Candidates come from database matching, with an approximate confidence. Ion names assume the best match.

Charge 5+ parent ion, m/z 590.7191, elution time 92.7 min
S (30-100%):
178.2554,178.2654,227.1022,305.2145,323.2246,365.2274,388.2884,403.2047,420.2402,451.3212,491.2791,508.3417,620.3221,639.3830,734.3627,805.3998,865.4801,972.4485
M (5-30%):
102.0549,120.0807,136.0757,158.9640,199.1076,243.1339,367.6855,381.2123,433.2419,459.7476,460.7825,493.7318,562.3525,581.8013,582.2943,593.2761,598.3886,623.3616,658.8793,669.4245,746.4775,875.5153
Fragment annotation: y1 +K[+304.2071] (451.3212) | y2 +G (508.3417) | y3 +M (639.3830) | y5 +PE (865.4801) | y5^2 (433.2419) | b1 +[+304.2071]-N[+0.9840] (420.2402) | b2 +A (491.2791) | b3 +E (620.3221) | b4 +N (734.3627) | b5 +A (805.3998) | int(EP-28) (199.1076) | int(EP) (227.1022) | int(IE) (243.1339) | int(K[+304.2071]E) (562.3525) | int(EALK[+304.2071]) (746.4775) | immonium E (102.0549) | immonium Y (136.0757) | cleaved tag (305.2145)
Interpretation: [+304.2071]-N[+0.9840]AENAIEALK[+304.2071]EYEPEMGK[+304.2071]
Certainty: 0.99
Modifications: a TMTpro tag on the N-terminus, deamidation on N1, a TMTpro tag on K10 and a TMTpro tag on K18 | Elemental formula: C111[13C]21H212N24[15N]6O42S | Explained intensity: 55% | Cleavages seen: 9 of 17 | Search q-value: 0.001 | Observed mass: 2948.559 Da | Stretches of unproven order: I6-E13, P14-E15

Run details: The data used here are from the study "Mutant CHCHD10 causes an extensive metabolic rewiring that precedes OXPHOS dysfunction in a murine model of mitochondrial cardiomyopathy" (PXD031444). The sample was prepared from Mus musculus. Recorded for this sample: material: heart. Enzymatic digestion was performed using trypsin. The instrument was Orbitrap Fusion Lumos, and the fragmentation method was HCD.